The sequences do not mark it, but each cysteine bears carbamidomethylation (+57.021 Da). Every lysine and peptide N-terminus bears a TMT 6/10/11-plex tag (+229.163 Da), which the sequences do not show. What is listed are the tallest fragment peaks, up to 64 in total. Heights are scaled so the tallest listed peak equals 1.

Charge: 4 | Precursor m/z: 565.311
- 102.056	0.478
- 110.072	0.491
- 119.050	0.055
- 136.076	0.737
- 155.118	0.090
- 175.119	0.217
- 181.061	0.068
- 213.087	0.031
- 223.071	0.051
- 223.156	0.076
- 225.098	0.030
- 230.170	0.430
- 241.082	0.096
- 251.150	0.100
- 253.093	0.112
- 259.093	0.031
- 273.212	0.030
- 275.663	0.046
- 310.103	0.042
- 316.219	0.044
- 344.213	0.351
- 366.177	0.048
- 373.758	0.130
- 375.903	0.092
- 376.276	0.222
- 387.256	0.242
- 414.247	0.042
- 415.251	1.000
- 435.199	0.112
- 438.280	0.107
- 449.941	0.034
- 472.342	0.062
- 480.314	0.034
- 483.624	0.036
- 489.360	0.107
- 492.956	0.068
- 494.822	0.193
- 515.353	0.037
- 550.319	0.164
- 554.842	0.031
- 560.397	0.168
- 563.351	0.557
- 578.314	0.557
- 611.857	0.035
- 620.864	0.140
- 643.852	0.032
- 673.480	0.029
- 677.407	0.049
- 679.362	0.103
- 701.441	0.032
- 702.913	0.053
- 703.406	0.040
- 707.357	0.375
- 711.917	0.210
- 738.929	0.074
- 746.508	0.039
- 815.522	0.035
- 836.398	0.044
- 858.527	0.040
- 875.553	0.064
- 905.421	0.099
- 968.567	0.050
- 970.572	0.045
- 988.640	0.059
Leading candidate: NAYEES[Dehydrated]LDHLETLKR
ID confidence: probable
Formula: C94[13C]8H162N24[15N]2O31; Monoisotopic mass: 2257.2108 Da; Matched intensity: 85%; Cleavages seen: 12 of 14; Taxon: Mus musculus; Neutral mass: 2257.215 Da; Order taken from the database: T12-K14
Explained peaks: 102.056 immonium E, 110.072 immonium H, 136.076 immonium Y, 175.119 y1, 223.156 internal-HL-CO, 225.098 internal-DH-CO, 230.170 whole tag, 241.082 internal-EE-H2O, 251.150 internal-HL, 253.093 internal-DH, 259.093 internal-EE, 316.219 a1, 344.213 b1, 366.177 internal-LDH, 373.758 y4²⁺, 375.903 y7³⁺, 387.256 a2, 414.247 y8³⁺, 415.251 b2, 435.199 internal-S[Dehydrated]LDH, 438.280 y5²⁺, 494.822 y6²⁺, 515.353 y2-NH3, 550.319 a3, 554.842 y7-NH3²⁺, 563.351 y7²⁺, 578.314 b3, 611.857 y8-H2O²⁺, 620.864 y8²⁺, 677.407 y9²⁺, 679.362 a4, 701.441 internal-ETLK, 702.913 y10-H2O²⁺, 703.406 y10-NH3²⁺, 707.357 b4, 711.917 y10²⁺, 746.508 y4, 836.398 b5, 858.527 y5-NH3, 875.553 y5, 905.421 b6, 988.640 y6

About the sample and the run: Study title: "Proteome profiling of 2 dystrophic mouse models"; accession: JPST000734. Taxon: Mus musculus. Recorded for this sample: strain: C57BL/6 background; material: tibialis anterior muscle; health: mixed: healthy and Duchenne muscular dystrophy models; time: 16 weeks of age; multiplexed genotypes: wild type, mdx, mdx52 (3 mice each); fraction: IEF fraction 71. Digestion protease: trypsin. Spectra from Q Exactive, fragmentation method HCD.